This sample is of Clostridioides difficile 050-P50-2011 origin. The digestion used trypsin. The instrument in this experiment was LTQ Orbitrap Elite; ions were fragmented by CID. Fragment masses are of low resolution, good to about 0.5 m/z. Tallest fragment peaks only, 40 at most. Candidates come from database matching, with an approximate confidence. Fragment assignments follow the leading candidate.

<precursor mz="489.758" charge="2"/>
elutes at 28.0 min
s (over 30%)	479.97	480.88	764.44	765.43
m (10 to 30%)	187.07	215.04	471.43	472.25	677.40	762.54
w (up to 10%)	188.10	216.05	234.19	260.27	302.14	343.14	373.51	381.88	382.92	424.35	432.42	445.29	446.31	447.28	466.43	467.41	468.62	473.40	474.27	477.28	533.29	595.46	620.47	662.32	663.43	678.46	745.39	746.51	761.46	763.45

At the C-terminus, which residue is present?
That is lysine (K).

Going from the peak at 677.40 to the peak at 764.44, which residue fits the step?
It works out to 87.04, which fits serine (S) (residue mass 87.03).

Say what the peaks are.
764.44 is y8 | 480.88 is prec-H2O²⁺ | 765.43 is y8+i | 187.07 is a2 | 215.04 is b2 | 677.40 is y7 | 746.51 is y8-H2O | 620.47 is y6 | 234.19 is y2 | 446.31 is y4 | 302.14 is b3 | 745.39 is b8 | 678.46 is y7+i

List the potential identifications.
- DVSGSSIVSK | 0.99

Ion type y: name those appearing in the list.
y2, y4, y6, y7 and y8.